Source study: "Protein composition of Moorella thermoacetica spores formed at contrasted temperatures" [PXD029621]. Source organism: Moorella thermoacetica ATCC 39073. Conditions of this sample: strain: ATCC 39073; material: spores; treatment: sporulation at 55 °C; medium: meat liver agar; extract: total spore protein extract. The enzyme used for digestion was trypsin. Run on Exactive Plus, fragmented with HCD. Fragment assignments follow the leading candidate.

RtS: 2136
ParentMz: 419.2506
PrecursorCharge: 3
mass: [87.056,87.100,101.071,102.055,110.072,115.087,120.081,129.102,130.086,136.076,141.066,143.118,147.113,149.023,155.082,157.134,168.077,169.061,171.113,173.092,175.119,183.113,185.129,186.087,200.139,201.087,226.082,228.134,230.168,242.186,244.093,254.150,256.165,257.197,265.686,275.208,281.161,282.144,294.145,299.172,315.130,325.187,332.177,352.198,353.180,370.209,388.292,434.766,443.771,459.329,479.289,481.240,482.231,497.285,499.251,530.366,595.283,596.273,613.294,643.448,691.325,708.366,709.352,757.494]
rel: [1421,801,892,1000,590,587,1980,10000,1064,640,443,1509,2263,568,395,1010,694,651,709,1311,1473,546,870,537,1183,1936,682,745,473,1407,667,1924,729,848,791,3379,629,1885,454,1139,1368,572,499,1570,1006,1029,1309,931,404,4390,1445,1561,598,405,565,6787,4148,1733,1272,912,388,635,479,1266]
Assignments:
147.113,y1
275.208,y2
388.292,y3
459.329,y4
230.168,y4^2
530.366,y5
265.686,y5^2
643.448,y6
757.494,y7
443.771,y8^2
479.289,y9^2
186.087,b2
299.172,b3
370.209,b4
499.251,b5
613.294,b6
129.102,y1-18
130.086,y1-17
257.197,y2-18
434.766,y8-18^2
168.077,b2-18
169.061,b2-17
281.161,b3-18
282.144,b3-17
352.198,b4-18
353.180,b4-17
481.240,b5-18
595.283,b6-18
596.273,b6-17
708.366,b7-18
709.352,b7-17
101.071,a1
143.118,internal GI-28
157.134,internal IA-28
171.113,internal GI
173.092,internal AE-28
185.129,internal IA
200.139,internal NI-28
201.087,internal AE
226.082,internal EN-18
228.134,internal NI
242.186,internal IK
244.093,internal EN
256.165,internal IAA
315.130,internal AEN
87.056,N immonium
102.055,E immonium
Top hit: QGIAENIAAIKK, secure, 99%
Modified residues: none
Intensity explained: 85%
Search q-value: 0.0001
Stretches of unproven order: Q1-G2